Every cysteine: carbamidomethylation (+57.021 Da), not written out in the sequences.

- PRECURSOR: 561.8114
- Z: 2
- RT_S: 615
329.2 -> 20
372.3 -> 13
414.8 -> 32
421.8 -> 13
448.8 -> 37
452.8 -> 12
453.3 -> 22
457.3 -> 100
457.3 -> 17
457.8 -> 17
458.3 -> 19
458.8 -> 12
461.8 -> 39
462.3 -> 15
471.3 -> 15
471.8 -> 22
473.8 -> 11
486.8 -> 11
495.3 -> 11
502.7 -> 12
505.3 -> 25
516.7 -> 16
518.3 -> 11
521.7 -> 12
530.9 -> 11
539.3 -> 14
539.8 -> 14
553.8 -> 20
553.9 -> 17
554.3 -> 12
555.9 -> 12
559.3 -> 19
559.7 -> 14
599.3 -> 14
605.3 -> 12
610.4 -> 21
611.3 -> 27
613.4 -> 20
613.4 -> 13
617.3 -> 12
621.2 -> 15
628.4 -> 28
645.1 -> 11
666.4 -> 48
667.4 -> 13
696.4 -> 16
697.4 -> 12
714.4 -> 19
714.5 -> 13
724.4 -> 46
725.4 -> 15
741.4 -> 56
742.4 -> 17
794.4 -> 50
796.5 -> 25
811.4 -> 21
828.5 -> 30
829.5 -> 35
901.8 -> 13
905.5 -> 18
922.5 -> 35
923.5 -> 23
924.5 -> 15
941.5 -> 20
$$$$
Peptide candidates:
  SIQKEKNIY (prob. 0.85)
  EAKKKQDLY (prob. 0.10)
PTMs: none
Formula: C50H83N13O16
Error: +0.2 ppm
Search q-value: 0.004
Neutral mass: 1121.608 Da
Residues whose order the peaks leave open: E5-K6
Ions assigned (best match): b3 (329.2) | b7 2+ (414.8) | b4 (457.3) | y7 2+ (461.8) | y8 2+ (518.3) | y5 (666.4) | y5 M+1 (667.4) | b6-H2O (696.4) | b6 (714.4) | y6 (794.4) | b7-NH3 (811.4) | b7 (828.5) | y7-NH3 (905.5) | y7 (922.5) | b8 (941.5)

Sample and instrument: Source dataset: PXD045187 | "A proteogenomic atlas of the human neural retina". Source organism: Homo sapiens. Proteogenomic atlas of the healthy human neural retina, combining long-read RNA sequencing, whole-genome sequencing and shotgun proteomics to find novel transcript and protein isoforms. Neural retina from three donors without visual impairment was digested with several proteases to maximise coverage and searched against a custom database of predicted novel open reading frames. The sample: material: neural retina; clinical group: healthy (no visual impairment). Protease for the digest: chymotrypsin. Spectra from timsTOF Pro 2. The fragment scans are low resolution (about ±0.5 m/z).